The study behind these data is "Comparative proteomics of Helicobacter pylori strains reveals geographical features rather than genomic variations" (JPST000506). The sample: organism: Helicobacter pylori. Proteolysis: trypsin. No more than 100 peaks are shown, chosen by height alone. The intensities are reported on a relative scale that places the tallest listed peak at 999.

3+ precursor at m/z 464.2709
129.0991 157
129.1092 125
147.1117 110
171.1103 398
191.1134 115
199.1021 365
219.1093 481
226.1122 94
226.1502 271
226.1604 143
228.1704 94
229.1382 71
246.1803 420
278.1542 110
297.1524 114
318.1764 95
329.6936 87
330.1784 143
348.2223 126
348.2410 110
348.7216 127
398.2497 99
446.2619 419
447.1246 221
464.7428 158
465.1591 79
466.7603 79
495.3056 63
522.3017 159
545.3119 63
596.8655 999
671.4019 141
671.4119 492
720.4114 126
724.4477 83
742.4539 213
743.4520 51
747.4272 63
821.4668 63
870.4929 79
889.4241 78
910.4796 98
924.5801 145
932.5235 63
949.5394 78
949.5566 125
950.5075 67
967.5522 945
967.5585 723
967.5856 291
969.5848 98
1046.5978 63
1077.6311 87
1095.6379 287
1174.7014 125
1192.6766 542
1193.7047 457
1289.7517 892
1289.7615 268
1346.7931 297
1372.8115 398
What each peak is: 147.1117 is y1; 446.2619 is y4; 671.4119 is y6; 742.4539 is y7; 870.4929 is y8; 967.5585 is y9; 1095.6379 is y10; 596.8655 is y11++; 1289.7615 is y12; 720.4114 is b7; 724.4477 is y7-H2O; 949.5394 is y9-H2O; 1077.6311 is y10-H2O; 1174.7014 is y11-H2O; 278.1542 is b3-H2O; 171.1103 is a2; 522.3017 is int. PKPQA; 743.4520 is y7 13C
Candidates:
* TPPKPQAPKPTTK	very strong
Mass error: -5.1 ppm
Intensity explained: 36%
Cleavages seen: 9 of 12
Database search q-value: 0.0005
Source protein: Iron-sulfur cluster carrier protein (mrp, O24999)
Location: 78-90
Species: Helicobacter pylori